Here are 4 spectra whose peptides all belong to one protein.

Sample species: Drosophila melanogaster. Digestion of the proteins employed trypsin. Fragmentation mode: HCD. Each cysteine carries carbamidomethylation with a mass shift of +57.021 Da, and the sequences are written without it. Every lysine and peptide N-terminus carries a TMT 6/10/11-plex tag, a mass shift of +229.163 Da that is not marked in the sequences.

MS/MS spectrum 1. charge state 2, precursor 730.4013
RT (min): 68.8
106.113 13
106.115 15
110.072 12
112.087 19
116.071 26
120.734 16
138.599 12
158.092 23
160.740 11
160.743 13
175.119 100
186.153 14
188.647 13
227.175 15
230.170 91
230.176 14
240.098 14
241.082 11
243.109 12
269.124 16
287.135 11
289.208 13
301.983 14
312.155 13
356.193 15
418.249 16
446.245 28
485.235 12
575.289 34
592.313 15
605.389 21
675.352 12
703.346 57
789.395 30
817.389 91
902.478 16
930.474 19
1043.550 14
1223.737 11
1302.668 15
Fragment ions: 112.087: immonium R-NH3, 158.092: y1-NH3+, 175.119: y1+, 227.175: int. LL, 230.170: tag ion, 243.109: int. QN, 287.135: y2-NH3+, 289.208: a1+, 356.193: int. QNL, 418.249: a2+, 446.245: b2+, 485.235: int. EQNL, 575.289: b3+, 675.352: a4+, 703.346: b4+, 789.395: a5+, 817.389: b5+, 902.478: a6+, 930.474: b6+, 1043.550: b7+
Suggested sequence: SEEQNLLIER
Certainty: confident

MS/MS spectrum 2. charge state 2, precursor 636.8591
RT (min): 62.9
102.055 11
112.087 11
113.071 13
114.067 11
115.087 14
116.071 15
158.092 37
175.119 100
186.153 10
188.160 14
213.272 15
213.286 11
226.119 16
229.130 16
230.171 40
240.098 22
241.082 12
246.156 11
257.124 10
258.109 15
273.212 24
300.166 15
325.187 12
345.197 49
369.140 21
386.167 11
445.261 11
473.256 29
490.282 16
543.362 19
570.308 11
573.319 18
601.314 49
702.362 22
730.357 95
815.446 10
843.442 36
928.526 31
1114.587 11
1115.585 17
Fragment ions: 102.055: immonium E, 112.087: immonium R-NH3, 158.092: y1-NH3+, 175.119: y1+, 229.130: y2-NH3+, 230.171: tag ion, 240.098: int. QE-H2O, 246.156: y2+, 257.124: int. QQ, 258.109: int. QE, 300.166: y3-NH3+, 345.197: b1+, 386.167: int. QQE, 445.261: a2+, 473.256: b2+, 543.362: y5+, 573.319: a3+, 601.314: b3+, 702.362: a4+, 730.357: b4+, 815.446: a5+, 843.442: b5+, 928.526: y8+
Suggested sequence: DQQELLAAR
Certainty: confident

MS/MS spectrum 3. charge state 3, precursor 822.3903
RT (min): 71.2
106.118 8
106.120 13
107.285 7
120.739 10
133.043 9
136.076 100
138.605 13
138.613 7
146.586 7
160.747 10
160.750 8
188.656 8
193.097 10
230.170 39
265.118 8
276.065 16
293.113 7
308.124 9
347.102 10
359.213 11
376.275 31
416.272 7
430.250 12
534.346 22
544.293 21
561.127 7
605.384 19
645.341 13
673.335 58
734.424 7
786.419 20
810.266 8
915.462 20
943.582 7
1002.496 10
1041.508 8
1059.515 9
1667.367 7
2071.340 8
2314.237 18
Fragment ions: 133.043: immonium C(cam), 136.076: immonium Y, 230.170: tag ion, 265.118: int. YE-CO, 276.065: int. CD, 293.113: int. YE, 308.124: int. SGY, 347.102: int. CDA, 359.213: b1+, 376.275: y1+, 430.250: b2+, 534.346: y3+, 544.293: b3+, 605.384: y4+, 645.341: a4+, 673.335: b4+, 734.424: y5+, 786.419: b5+, 915.462: b6+, 1002.496: b7+, 1041.508: b8-H2O+, 1059.515: b8+
Suggested sequence: EANELESGYCDAYEAGTK
Certainty: confident

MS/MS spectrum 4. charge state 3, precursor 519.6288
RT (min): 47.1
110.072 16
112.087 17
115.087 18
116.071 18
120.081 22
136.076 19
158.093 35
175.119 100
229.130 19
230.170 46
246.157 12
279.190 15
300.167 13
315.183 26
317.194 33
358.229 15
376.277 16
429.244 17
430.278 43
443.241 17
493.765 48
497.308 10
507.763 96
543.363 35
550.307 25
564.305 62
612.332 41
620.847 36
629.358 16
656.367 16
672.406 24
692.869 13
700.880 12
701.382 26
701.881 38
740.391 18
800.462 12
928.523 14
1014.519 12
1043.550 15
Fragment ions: 112.087: immonium R-NH3, 158.093: y1-NH3+, 175.119: y1+, 229.130: y2-NH3+, 230.170: tag ion, 246.157: y2+, 300.167: y3-NH3+, 315.183: b3++, 317.194: y3+, 358.229: b1+, 430.278: y4+, 443.241: b5++, 497.308: b2-NH3+, 507.763: b6++, 543.363: y5+, 564.305: b7++, 612.332: b3-NH3+, 620.847: b8++, 629.358: b3+, 656.367: b9++, 672.406: y6+, 740.391: b4-NH3+, 800.462: y7+, 928.523: y8+, 1014.519: b6+, 1043.550: y9+
Suggested sequence: QRDQQELLAAR
Certainty: confident

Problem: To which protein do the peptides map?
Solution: TIM2 protein (timeout, Q9NAX2).

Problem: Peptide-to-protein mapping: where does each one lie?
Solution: SEEQNLLIER (148-157), QRDQQELLAAR (246-256), DQQELLAAR (248-256), EANELESGYCDAYEAGTK (807-824).

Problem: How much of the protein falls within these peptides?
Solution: 39 of 1384 residues, which is 3%.